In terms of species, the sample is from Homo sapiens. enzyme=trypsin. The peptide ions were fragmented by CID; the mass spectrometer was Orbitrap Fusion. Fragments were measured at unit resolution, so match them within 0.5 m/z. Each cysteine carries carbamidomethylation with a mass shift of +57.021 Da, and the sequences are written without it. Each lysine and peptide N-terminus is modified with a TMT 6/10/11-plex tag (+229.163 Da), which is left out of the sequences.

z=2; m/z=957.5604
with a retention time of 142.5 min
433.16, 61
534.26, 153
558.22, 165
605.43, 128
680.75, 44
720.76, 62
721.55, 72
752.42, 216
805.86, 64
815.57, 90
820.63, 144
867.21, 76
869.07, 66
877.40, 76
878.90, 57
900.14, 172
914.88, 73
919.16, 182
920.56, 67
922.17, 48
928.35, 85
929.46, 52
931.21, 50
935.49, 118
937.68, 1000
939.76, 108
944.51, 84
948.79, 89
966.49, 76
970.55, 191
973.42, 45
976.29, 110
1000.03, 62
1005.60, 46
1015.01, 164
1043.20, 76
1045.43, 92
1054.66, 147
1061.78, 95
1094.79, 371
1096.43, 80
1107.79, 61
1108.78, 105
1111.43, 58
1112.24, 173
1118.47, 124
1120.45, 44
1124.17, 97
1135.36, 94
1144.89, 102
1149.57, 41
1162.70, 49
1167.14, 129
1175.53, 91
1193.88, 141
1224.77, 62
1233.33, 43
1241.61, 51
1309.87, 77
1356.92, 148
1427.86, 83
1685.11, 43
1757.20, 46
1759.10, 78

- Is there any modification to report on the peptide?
  No.

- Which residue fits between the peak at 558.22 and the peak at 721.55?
  Measured gap 163.33 versus residue mass 163.06: a match to tyrosine (Y).

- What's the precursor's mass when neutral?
  Subtract 1.00728 from the m/z and multiply the result by 2: 1913.106 Da.

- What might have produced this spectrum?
  GTVAYVGATLFATGK
Certainty: 99%

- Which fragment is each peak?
  534.26 y3, 605.43 y4, 752.42 y5, 966.49 y7, 1094.79 y9, 1193.88 y10, 1356.92 y11, 1427.86 y12, 558.22 b4, 721.55 b5, 820.63 b6, 877.40 b7, 1162.70 b10, 1309.87 b11, 1144.89 b10-H2O, 920.56 a8

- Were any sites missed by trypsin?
  Missed sites: 0.

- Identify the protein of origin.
  Dynactin subunit 1 (DCTN1, Q14203), residues 42 to 56.

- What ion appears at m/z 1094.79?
  It is y9 at m/z 1094.79: the last 9 residues (GATLFATGK), charge 1+.